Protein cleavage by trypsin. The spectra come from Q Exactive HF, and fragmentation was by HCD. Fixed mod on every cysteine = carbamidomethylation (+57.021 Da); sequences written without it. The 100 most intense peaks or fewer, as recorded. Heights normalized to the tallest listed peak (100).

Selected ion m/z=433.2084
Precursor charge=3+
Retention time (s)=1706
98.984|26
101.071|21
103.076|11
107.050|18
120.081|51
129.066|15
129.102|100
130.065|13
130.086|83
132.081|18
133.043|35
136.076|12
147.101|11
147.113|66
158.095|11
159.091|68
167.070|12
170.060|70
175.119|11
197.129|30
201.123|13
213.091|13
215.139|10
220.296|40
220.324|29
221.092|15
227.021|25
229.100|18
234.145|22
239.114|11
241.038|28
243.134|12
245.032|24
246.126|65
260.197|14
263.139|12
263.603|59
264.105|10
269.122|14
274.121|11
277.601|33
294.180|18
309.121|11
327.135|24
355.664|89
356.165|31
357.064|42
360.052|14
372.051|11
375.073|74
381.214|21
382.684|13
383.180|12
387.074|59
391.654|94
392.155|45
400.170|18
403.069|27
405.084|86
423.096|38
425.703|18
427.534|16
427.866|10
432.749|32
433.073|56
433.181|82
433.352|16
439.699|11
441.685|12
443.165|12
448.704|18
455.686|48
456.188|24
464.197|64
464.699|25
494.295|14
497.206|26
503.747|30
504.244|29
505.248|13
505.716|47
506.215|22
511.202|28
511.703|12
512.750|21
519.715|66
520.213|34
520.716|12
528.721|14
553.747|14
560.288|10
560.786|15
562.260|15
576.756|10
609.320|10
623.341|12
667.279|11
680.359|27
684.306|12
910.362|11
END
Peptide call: CLLELDQQIK, carrying a calcium ion in place of two protons (+37.947 Da) at an undetermined site
Certainty: favoured, 65%
Fragment assignments: 147.113 -> y1 | 260.197 -> y2 | 512.750 -> y8^2 | 274.121 -> b2 | 667.279 -> b5 | 910.362 -> b7 | 129.102 -> y1-H2O | 130.086 -> y1-NH3 | 503.747 -> y8-H2O^2 | 560.288 -> y9-H2O^2 | 560.786 -> y9-NH3^2 | 133.043 -> a1 | 246.126 -> a2 | 427.534 -> precursor-NH3^3 | 101.071 -> imm Q | 427.866 -> precursor-NH3^3 13C | 504.244 -> y8-H2O^2 13C